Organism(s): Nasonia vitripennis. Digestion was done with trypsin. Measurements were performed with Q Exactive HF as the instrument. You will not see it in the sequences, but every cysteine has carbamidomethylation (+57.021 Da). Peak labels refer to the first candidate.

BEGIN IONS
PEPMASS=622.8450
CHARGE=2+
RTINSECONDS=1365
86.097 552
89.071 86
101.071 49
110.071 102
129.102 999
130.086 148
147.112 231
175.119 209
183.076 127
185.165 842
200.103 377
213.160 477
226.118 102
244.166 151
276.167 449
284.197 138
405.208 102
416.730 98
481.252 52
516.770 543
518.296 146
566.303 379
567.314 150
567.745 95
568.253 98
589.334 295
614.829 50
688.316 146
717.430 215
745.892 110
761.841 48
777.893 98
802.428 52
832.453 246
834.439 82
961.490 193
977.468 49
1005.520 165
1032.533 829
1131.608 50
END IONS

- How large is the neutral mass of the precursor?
  Neutral mass: 1243.675 Da; formula: (m/z − 1.00728) × 2.

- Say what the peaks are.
  175.12 y1; 276.17 y2; 405.21 y3; 518.30 y4; 589.33 y5; 717.43 y6; 832.45 y7; 416.73 y7^2; 961.49 y8; 481.25 y8^2; 1032.53 y9; 516.77 y9^2; 1131.61 y10; 566.30 y10^2; 213.16 b2; 284.20 b3; 185.17 a2; 86.10 immonium L/I

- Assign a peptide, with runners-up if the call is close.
  IVAEDKAIETR (confidence 99%)